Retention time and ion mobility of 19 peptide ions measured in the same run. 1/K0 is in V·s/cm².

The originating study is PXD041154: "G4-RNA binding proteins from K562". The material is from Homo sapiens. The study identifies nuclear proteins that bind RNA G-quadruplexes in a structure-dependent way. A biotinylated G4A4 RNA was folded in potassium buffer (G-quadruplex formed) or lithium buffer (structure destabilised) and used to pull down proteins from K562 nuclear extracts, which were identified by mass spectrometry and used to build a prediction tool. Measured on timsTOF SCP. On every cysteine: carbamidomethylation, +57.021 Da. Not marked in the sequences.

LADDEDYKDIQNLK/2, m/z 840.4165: 21.1 min, 1/K0 1.112
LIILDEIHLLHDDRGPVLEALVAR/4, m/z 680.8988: 41.8 min, 1/K0 0.933
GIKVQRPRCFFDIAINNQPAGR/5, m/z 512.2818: 25.1 min, 1/K0 0.855
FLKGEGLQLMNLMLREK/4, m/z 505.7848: 35.7 min, 1/K0 0.791
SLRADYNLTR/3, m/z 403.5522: 16.3 min, 1/K0 0.730
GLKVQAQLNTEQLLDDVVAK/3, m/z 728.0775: 34.8 min, 1/K0 0.912
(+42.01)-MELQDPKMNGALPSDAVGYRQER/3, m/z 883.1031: 27.4 min, 1/K0 0.998
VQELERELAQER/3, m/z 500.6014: 19.0 min, 1/K0 0.787
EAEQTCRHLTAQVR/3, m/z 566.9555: 10.2 min, 1/K0 0.848
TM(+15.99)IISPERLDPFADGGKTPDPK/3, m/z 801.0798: 27.4 min, 1/K0 1.008
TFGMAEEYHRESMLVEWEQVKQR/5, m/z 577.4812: 28.5 min, 1/K0 0.865
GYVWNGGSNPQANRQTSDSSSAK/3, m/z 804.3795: 15.9 min, 1/K0 0.916
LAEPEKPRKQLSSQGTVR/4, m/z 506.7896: 9.5 min, 1/K0 0.863
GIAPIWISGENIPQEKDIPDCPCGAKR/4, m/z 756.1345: 29.4 min, 1/K0 0.963
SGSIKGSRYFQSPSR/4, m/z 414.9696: 13.4 min, 1/K0 0.757
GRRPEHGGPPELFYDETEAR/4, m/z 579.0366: 19.3 min, 1/K0 0.878
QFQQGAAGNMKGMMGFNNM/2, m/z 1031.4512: 31.1 min, 1/K0 1.145
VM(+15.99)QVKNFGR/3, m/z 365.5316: 10.8 min, 1/K0 0.700
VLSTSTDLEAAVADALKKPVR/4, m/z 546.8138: 34.0 min, 1/K0 0.826